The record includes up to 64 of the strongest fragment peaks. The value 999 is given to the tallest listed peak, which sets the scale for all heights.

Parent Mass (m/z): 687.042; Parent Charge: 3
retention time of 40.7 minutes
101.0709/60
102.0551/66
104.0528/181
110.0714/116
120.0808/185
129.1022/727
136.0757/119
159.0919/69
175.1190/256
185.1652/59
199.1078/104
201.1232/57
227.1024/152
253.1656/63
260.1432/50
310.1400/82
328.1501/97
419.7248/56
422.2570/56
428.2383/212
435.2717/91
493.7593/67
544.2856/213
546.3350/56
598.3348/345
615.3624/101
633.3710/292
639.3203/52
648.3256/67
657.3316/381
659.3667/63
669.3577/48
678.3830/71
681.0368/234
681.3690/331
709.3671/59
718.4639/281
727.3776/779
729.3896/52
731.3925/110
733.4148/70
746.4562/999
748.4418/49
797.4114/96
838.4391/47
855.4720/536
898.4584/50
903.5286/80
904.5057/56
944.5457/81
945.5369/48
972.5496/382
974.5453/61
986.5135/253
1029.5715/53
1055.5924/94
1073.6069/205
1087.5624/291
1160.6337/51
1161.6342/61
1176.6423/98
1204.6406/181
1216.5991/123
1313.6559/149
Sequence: LRYLSLPETMKEYFLR [99%]
Calculated mass: 2058.0972 Da
Protein match: UDP-N-acetylmuramate (Amuc_0681, B2UPY3)
Residues: 88-103
Taxon: Akkermansia muciniphila
Observed mass: 2058.104 Da
Ions assigned: 175.1190 = y1, 435.2717 = y3, 598.3348 = y4, 727.3776 = y5, 855.4720 = y6, 428.2383 = y6++, 986.5135 = y7, 493.7593 = y7++, 1087.5624 = y8, 544.2856 = y8++, 1216.5991 = y9, 1313.6559 = y10, 657.3316 = y10++, 546.3350 = b4, 633.3710 = b5, 746.4562 = b6, 422.2570 = b7++, 972.5496 = b8, 1073.6069 = b9, 1204.6406 = b10, 731.3925 = b12++, 709.3671 = y5-H2O, 838.4391 = y6-NH3, 419.7248 = y6-NH3++, 648.3256 = y10-H2O++, 253.1656 = b2-NH3, 615.3624 = b5-H2O, 1055.5924 = b9-H2O, 718.4639 = a6, 1176.6423 = a10, 681.0368 = precursor-H2O+++, 681.3690 = precursor-NH3+++, 199.1078 = int. PE-CO, 201.1232 = int. LS, 227.1024 = int. PE, 260.1432 = int. MK, 310.1400 = int. PET-H2O, 328.1501 = int. PET, 102.0551 = immonium E, 104.0528 = immonium M, 120.0808 = immonium F, 136.0757 = immonium Y

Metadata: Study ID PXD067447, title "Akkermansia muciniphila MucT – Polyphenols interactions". The sample derives from Akkermansia muciniphila ATCC BAA-835. Recorded for this sample: strain: MucT (ATCC BAA-835); material: cells; medium: basal medium; treatment: vehicle control; time: 21 h. Cleaved with trypsin. Note that the data were acquired on Orbitrap Exploris 480 with HCD fragmentation.